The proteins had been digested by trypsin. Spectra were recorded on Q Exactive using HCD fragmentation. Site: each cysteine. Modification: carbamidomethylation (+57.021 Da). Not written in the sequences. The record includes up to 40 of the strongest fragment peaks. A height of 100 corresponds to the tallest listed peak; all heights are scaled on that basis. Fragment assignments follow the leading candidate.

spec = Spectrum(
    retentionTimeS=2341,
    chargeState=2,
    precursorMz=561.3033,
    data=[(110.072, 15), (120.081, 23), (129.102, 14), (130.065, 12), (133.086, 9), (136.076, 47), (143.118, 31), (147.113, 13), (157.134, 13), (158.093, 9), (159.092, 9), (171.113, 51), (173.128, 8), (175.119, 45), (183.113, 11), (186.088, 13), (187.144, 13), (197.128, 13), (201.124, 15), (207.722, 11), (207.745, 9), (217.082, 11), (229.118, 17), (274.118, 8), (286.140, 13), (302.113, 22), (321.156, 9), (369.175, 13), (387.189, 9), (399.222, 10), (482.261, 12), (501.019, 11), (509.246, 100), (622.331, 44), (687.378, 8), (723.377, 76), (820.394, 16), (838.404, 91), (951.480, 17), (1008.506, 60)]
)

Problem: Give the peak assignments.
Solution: imm(Y) = 136.076, a2 = 143.118, y1-NH3 = 158.093, b2 = 171.113, y1 = 175.119, internal LD-CO = 201.124, internal DT = 217.082, internal LD = 229.118, internal GLD = 286.140, y2-NH3 = 321.156, internal GLDT = 387.189, b4 = 399.222, b5-H2O = 482.261, y4 = 509.246, y5 = 622.331, y6 = 723.377, y7-H2O = 820.394, y7 = 838.404, y8 = 951.480, y9 = 1008.506

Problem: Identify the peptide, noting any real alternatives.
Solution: LGLDTIGNYR
Estimated probability: 0.99
Competing matches: n/a

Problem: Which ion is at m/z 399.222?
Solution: That peak, m/z 399.222, is b4: the first 4 residues (LGLD), charge 1+.